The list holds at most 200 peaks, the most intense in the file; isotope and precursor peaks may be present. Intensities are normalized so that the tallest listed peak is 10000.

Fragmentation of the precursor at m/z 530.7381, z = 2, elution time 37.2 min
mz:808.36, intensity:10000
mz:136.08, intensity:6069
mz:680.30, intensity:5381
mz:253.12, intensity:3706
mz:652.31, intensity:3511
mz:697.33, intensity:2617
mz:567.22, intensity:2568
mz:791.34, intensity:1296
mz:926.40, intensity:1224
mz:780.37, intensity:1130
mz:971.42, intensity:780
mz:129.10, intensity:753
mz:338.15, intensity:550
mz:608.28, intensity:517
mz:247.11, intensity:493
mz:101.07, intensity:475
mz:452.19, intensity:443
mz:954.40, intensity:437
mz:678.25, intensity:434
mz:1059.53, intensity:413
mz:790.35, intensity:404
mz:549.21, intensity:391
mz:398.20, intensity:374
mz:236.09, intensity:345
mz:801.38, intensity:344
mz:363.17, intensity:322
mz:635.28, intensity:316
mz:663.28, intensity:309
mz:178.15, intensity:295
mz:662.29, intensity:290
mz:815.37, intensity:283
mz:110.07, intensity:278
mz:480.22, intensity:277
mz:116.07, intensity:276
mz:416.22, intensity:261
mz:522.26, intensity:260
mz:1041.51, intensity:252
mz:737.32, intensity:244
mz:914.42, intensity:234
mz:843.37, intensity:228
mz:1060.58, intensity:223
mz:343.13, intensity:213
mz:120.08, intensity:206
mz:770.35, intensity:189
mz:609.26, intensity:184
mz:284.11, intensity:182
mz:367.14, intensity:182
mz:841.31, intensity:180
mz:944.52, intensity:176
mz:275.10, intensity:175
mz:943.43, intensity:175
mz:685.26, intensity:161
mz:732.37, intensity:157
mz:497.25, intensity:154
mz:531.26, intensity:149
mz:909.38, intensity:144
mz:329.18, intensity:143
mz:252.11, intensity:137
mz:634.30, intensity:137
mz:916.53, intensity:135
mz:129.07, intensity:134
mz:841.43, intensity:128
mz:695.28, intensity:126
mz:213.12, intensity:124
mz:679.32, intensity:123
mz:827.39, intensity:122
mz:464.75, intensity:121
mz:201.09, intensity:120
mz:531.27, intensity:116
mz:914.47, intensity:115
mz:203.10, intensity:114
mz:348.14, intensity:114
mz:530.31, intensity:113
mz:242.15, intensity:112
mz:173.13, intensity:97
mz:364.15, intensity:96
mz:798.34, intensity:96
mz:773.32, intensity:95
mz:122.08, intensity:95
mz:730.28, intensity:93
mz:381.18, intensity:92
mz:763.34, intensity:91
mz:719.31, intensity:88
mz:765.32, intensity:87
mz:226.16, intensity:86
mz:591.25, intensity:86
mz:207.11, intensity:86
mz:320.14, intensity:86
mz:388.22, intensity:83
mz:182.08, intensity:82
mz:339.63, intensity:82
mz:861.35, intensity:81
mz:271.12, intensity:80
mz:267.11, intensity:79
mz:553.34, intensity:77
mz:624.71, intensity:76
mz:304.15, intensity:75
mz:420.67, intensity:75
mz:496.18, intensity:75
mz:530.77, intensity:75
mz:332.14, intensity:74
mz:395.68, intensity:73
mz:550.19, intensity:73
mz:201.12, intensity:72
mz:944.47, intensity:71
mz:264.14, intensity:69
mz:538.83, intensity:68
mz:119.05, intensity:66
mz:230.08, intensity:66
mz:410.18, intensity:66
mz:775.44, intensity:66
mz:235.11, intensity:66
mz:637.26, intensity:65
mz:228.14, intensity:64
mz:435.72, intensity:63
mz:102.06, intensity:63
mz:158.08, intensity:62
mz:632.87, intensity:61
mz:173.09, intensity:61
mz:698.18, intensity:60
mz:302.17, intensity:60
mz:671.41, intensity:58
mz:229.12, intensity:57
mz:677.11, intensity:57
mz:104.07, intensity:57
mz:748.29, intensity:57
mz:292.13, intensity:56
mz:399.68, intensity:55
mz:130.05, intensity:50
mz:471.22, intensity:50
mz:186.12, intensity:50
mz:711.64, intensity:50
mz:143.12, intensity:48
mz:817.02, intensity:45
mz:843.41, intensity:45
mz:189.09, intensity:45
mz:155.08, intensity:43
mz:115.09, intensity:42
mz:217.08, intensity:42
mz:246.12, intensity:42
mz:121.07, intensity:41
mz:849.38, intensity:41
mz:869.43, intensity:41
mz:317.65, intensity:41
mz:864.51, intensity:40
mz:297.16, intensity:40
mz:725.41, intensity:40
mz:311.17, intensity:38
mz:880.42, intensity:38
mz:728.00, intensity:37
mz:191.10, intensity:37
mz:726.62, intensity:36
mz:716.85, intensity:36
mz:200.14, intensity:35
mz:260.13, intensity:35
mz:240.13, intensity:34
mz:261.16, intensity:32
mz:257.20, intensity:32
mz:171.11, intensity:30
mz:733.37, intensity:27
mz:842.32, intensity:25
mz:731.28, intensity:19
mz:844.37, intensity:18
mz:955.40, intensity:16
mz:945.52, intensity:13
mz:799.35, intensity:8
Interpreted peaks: y2 253.12 | y3 381.18 | b2 201.09 | b3 338.15 | b4 452.19 | b5 567.22 | b5^2 284.11 | b6 680.30 | b7 808.36 | b8 971.42 | y2-18 235.11 | y3-18 363.17 | y3-17 364.15 | y7-17 843.37 | b3-18 320.14 | b5-18 549.21 | b5-17 550.19 | b5-18^2 275.10 | b6-18 662.29 | b6-17 663.28 | b6-17^2 332.14 | b7-18 790.35 | b7-17 791.34 | b7-18^2 395.68 | b8-17 954.40 | a2 173.09 | a6 652.31 | a7 780.37 | a8 943.43 | internal DL-28 201.12 | internal DL 229.12 | internal ND 230.08 | internal LQ 242.15 | internal HN 252.11 | internal QY-28 264.14 | internal EH 267.11 | internal QY 292.13 | internal HND 367.14 | internal NDLQ 471.22 | internal HNDL 480.22 | internal EHND 496.18 | immonium Q 101.07 | immonium E 102.06 | immonium H 110.07 | immonium Y 136.08 | y7-17 M+1 844.37 | b8-17 M+1 955.40
Candidate sequences:
1. AEHNDLQYA	secure
Mods: none | Chemical formula: C45H65N13O17 | Explained intensity: 69% | Cleavages seen: 7 of 8 | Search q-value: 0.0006 | Observed mass: 1059.462 Da | Order taken from the database: A1-E2

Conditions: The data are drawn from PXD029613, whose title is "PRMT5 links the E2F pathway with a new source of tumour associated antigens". Organism of origin: Homo sapiens. Immunopeptidomics of HLA class I peptides from HCT116 colon cancer cells treated with the PRMT5 inhibitor T1-44 or DMSO vehicle. The aim is to find retained-intron-derived peptides presented on MHC class I after PRMT5 inhibition. Experimental condition: strain: HCT116; material: colon cancer cells. The peptides were not produced by a protease digestion step. The mass spectrometer used for acquisition was Orbitrap Fusion Lumos.